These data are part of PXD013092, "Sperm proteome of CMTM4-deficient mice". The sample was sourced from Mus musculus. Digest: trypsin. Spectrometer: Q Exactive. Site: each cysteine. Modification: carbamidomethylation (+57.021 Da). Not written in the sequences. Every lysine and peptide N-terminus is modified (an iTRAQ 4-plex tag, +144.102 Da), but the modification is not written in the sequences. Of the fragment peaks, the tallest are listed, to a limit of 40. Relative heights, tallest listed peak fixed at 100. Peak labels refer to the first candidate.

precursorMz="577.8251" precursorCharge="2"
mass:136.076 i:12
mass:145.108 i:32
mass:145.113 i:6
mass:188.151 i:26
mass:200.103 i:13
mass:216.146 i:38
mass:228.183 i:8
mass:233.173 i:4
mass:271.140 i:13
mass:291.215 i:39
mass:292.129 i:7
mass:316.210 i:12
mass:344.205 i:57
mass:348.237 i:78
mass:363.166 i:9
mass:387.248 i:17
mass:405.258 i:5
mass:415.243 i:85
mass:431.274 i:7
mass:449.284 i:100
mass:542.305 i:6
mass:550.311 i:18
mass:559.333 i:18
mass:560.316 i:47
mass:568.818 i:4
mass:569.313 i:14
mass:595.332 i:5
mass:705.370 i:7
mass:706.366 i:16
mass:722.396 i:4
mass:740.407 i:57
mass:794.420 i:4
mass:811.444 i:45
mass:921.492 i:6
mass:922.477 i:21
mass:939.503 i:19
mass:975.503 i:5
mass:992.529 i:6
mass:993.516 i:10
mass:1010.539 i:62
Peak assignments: y1 +K at 291.215, y2 +G at 348.237, y3 +T at 449.284, y5 +YQ at 740.407, y6 +A at 811.444, y7 +Q at 939.503, b1 +A at 216.146, b2 +Q at 344.205, b3 +A at 415.243, b5 +YQ at 706.366, y3-H2O at 431.274, y4-H2O at 559.333, y4-NH3 at 560.316, y5-H2O at 722.396, y6-NH3 at 794.420, y7-H2O at 921.492, y7-NH3 at 922.477, a1 at 188.151, a2 at 316.210, a3 at 387.248, prec-H2O++ at 568.818, prec-NH3++ at 569.313, internal QA at 200.103, internal YQ at 292.129, internal QAY at 363.166, Imm-Y at 136.076, cleaved tag at 145.108
Candidates:
1) AQAYQTGK: near certain, 99%
Modified residues: only the fixed ones | Chemical formula: C45[13C]6H83N13[15N]2O15 | Theoretical neutral mass: 1153.6335 Da | Error: +1.9 ppm | Bonds covered: 6 of 7 | From protein: Endoplasmin (Hsp90b1, P08113) | Neutral mass: 1153.636 Da